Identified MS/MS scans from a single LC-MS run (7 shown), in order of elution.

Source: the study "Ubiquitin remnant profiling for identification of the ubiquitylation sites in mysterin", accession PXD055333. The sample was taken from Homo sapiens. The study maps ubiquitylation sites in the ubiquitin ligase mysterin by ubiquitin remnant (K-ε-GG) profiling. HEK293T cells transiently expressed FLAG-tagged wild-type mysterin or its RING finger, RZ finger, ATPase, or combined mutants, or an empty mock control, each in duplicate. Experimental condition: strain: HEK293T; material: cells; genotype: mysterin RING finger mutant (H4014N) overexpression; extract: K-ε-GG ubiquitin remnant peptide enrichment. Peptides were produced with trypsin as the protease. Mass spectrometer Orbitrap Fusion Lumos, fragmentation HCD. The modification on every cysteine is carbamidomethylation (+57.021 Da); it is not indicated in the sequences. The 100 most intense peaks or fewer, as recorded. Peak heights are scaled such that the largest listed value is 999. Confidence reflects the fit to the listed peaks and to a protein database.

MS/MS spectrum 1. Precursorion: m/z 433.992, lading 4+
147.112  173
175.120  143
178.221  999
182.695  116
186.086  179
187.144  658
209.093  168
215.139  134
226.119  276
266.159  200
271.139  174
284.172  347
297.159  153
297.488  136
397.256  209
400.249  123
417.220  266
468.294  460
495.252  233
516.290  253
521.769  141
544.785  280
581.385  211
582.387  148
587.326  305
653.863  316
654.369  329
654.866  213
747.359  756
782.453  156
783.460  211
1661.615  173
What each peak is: y1 +K 147.112, y2 +H 284.172, y3 +L 397.256, y4 +A 468.294, y5 +L 581.385, y7 +NS 782.453, y11 2+ 653.863, y2-H2O 266.159, a3 271.139, y5 iso1 582.387, y11 2+ iso1 654.369, y11 2+ iso2 654.866
Suggested sequence: [Acetyl]-AANKPK[GG]GQNSLALHK
How sure: highly likely, 85%
Could also be: [Acetyl]-AANK[GG]PKGQNSLALHK [less likely, 10%]
The fragments leave the site open.
Monoisotopic mass: 1731.9380 Da | Intensity explained: 34%

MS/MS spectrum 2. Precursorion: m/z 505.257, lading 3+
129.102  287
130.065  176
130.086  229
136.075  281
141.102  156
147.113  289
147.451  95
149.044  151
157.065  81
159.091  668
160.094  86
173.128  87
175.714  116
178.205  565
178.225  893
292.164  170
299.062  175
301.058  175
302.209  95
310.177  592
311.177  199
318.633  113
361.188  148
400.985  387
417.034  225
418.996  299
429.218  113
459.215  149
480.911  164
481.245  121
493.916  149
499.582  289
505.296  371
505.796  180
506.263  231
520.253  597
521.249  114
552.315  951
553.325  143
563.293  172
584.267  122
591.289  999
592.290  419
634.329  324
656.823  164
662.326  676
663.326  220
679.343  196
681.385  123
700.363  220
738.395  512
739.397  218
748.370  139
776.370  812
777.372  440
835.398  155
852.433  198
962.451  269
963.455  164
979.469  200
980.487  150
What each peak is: y1 +K 147.113, y2 +Y 310.177, y3 +K[GG] 552.315, y4 +W 738.395, y5 +N 852.433, b4 520.253, b5 +A 591.289, b6 +A 662.326, b7 +N 776.370, b8 +W 962.451, y1-H2O 129.102, y1-NH3 130.086, y2-H2O 292.164, y4-NH3 2+ 361.188, a5 563.293, a6 634.329, a7 748.370, precursor-NH3 3+ 499.582, internal WK[GG]Y 592.290, immonium Y 136.075, immonium W 159.091, immonium W iso1 160.094, y2 iso1 311.177, b6 iso1 663.326, y4 iso1 739.397, b7 iso1 777.372, b8 iso1 963.455
Suggested sequence: ARYEAANWK[GG]YK
How sure: almost certain, 99%
Monoisotopic mass: 1512.7474 Da | Intensity explained: 60% | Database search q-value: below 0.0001

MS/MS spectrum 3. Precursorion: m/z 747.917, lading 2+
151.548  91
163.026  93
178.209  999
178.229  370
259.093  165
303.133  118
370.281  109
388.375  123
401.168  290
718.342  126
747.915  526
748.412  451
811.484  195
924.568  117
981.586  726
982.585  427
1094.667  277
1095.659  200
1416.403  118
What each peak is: y6 811.484, y7 +I 924.568, y8 +G 981.586, y9 +I 1094.667, b4 401.168, precursor 2+ 747.915, internal EE 259.093, precursor 2+ iso1 748.412, y8 iso1 982.585
Suggested sequence: AAEEIGIK[GG]ATHIK
How sure: highly likely, 85%
Monoisotopic mass: 1493.8202 Da | Intensity explained: 57% | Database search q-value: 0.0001

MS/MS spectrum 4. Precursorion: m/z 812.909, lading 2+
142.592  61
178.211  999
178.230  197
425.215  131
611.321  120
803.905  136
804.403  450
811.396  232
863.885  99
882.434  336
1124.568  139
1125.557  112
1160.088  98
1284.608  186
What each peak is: y3 +YSR 425.215, y5 +SV 611.321, y8 +AAE 882.434, y9 +K[GG] 1124.568, y10 +C 1284.608, precursor-H2O 2+ 803.905, precursor-NH3 2+ 804.403
Suggested sequence: QVLCK[GG]AAESVYSR
How sure: highly likely, 90%
Monoisotopic mass: 1623.8039 Da | Intensity explained: 45% | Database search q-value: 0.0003

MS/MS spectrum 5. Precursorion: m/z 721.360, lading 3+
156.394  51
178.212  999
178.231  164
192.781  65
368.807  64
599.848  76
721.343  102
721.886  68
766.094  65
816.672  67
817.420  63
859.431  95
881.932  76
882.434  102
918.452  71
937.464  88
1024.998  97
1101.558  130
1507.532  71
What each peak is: y6 859.431, y8 +LE 1101.558, y12 2+ 817.420, y13 2+ +E 881.932, y16 2+ +GTQ 1024.998, y14-NH3 2+ 937.464, y13 2+ iso1 882.434
Suggested sequence: LGTQEYLQQLESHMK[GG]SR
How sure: highly likely, 90%
Monoisotopic mass: 2161.0586 Da | Intensity explained: 26% | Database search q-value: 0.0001

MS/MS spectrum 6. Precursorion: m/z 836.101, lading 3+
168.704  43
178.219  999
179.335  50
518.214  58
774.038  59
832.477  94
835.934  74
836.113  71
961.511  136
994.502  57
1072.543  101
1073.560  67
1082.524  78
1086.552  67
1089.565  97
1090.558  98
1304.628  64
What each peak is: y6 832.477, y7 +E 961.511, y8 +Q 1089.565, y18 2+ 1082.524, b12 1304.628, y8-NH3 1072.543
Suggested sequence: TLKPGTMMPEAFLQEAQIMK[GG]K
How sure: highly likely, 90%
Monoisotopic mass: 2505.2794 Da | Intensity explained: 26% | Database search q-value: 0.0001

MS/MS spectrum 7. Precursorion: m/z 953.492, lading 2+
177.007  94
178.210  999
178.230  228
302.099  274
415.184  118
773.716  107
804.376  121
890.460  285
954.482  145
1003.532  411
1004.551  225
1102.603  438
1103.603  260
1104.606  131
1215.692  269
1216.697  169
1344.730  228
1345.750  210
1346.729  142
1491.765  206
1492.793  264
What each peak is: y6 890.460, y7 +I 1003.532, y8 +V 1102.603, y9 +I 1215.692, y10 +E 1344.730, b3 +DGE 302.099, b4 +L 415.184, b7 +FEI 804.376, y8 iso1 1103.603, y8 iso2 1104.606, y9 iso1 1216.697
Suggested sequence: DGELFEIVIQK[GG]MVDR
How sure: almost certain, 99%
Monoisotopic mass: 1904.9666 Da | Intensity explained: 51% | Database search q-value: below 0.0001